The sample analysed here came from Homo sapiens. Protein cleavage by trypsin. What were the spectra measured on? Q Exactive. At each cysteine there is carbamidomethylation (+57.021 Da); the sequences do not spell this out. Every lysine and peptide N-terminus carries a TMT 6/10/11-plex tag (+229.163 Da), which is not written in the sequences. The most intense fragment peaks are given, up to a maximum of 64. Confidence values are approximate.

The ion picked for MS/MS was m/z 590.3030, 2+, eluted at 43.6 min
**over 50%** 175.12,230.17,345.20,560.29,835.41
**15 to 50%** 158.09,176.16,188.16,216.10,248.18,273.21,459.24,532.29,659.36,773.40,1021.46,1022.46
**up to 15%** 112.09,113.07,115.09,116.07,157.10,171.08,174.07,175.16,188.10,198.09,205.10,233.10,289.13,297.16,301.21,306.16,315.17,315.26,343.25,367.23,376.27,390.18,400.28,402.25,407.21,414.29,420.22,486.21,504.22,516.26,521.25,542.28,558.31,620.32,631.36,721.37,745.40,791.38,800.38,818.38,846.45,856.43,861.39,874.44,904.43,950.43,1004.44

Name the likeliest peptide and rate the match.
N(deam)NTVNTMR (prob. 99%)

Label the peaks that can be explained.
y1 = 175.12, y2 = 306.16, y3 = 407.21, y4 = 521.25, y5 = 620.32, y6 = 721.37, y7 = 835.41, b1 = 345.20, b2 = 459.24, b3 = 560.29, b4 = 659.36, b5 = 773.40, b6 = 874.44, y1-17 = 158.09, y2-17 = 289.13, y3-17 = 390.18, y4-17 = 504.22, y7-17 = 818.38, b3-18 = 542.28, b6-18 = 856.43, a3 = 532.29, a4 = 631.36, a5 = 745.40, a6 = 846.45, NT-28 internal = 188.10, NT-18 internal = 198.09, TM-28 internal = 205.10, NT internal = 216.10, TM internal = 233.10, NTV-18 internal = 297.16, NTV internal = 315.17, immonium R-17 = 112.09, intact tag = 230.17

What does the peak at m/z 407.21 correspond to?
At m/z 407.21 the ion is y3, which denotes the last 3 residues (TMR), charge 1+.

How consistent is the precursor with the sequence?
The mass error is -0.2 ppm, as the calculated m/z is 590.3031.